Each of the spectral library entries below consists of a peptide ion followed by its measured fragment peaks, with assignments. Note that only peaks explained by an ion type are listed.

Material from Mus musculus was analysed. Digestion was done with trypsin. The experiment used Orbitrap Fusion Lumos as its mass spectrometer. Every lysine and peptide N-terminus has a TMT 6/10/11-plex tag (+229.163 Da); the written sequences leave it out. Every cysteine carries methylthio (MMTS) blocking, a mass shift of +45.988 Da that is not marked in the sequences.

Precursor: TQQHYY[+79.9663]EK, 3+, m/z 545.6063
110.071 85 immonium H
136.076 32 immonium Y
230.170 64 intact tag
331.218 10 b1
353.695 6 b4-H2O^2
354.186 5 b4-NH3^2
362.700 47 b4^2
376.275 52 y1
379.105 8 internal YY[+79.9663]-CO
407.100 8 internal YY[+79.9663]
444.232 20 b5^2
456.209 18 y4^2
459.276 28 b2
487.308 8 y2-H2O
505.318 42 y2
512.944 5 p-H3PO4^3
524.738 24 y5^2
539.601 8 p-H2O^3
539.929 6 p-NH3^3
559.340 22 a3
565.747 13 b6^2
587.335 100 b3
696.398 14 a4
724.393 29 b4
730.335 7 y3-H2O
748.347 68 y3
911.409 50 y4
Posterior probability: 0.98

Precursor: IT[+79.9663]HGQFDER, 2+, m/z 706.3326
175.119 11 y1
230.170 16 intact tag
286.151 3 y2-H2O
287.135 2 y2-NH3
304.162 43 y2
315.259 6 a1
343.254 7 b1
374.719 2 b5-H3PO4^2
426.292 16 b2-H3PO4
505.766 3 b7-H3PO4^2
563.351 4 b3-H3PO4
620.373 2 b4-H3PO4
657.344 100 p-H3PO4^2
748.431 2 b5-H3PO4
751.337 6 y6
888.396 13 y7
971.433 9 y8-H3PO4
1010.525 21 b7-H3PO4
1108.502 3 b7
1139.562 2 b8-H3PO4
Posterior probability: 0.99